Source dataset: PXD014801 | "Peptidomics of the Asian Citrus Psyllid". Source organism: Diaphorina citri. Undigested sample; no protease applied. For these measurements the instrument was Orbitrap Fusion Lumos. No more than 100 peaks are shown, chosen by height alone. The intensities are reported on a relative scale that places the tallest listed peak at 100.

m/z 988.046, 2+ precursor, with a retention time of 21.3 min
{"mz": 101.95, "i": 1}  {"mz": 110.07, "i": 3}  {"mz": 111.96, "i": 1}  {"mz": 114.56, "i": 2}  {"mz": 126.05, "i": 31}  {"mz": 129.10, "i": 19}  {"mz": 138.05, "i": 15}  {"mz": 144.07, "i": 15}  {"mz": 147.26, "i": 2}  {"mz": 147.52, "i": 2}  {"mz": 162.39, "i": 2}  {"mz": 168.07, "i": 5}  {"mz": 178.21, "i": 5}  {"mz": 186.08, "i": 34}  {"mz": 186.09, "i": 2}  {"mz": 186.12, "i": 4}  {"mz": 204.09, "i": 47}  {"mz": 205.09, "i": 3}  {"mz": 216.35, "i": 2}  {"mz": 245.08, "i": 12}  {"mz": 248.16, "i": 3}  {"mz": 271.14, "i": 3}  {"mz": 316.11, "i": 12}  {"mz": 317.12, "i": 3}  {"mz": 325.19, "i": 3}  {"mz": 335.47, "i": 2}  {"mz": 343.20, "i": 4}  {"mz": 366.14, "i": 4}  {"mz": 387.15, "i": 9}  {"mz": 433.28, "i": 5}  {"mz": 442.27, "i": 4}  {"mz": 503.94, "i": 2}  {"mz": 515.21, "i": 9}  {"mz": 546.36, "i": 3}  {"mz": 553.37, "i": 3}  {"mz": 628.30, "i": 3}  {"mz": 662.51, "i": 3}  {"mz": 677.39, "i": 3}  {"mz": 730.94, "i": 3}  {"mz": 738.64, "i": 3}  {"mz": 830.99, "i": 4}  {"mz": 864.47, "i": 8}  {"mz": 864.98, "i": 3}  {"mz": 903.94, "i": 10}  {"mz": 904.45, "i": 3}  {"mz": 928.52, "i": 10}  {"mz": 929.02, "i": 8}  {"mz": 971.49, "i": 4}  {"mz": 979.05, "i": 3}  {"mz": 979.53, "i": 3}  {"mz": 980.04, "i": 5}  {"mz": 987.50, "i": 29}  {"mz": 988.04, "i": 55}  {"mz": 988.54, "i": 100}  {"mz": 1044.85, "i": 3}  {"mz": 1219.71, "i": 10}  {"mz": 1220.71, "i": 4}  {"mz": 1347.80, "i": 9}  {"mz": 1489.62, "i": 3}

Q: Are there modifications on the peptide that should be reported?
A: Modifications to report: none.

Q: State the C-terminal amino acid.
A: That is threonine (T).

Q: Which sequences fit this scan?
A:
* DEAAQLKSAQTSKALGKKT (prob. 99%)

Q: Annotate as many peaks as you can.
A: 245.08 -> b2, 248.16 -> y2, 271.14 -> int. AAQ, 316.11 -> b3, 317.12 -> b3 isotope, 387.15 -> b4, 433.28 -> y4, 515.21 -> b5, 546.36 -> y5, 628.30 -> b6, 730.94 -> y14++, 864.47 -> b17++, 864.98 -> b17++ isotope, 928.52 -> b18++, 929.02 -> b18++ isotope, 979.05 -> prec-H2O++, 979.53 -> prec-NH3++, 988.04 -> prec++, 988.54 -> prec++ isotope, 1219.71 -> y12, 1220.71 -> y12 isotope, 1347.80 -> y13

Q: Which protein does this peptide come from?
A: 28 kDa heat- and acid-stable phosphoprotein (LOC103518414, A0A3Q0JH19), residues 154 to 172.

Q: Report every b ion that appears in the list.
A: b2, b3, b4, b5, b6, b17 and b18.

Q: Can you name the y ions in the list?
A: y2, y4, y5, y12, y13 and y14.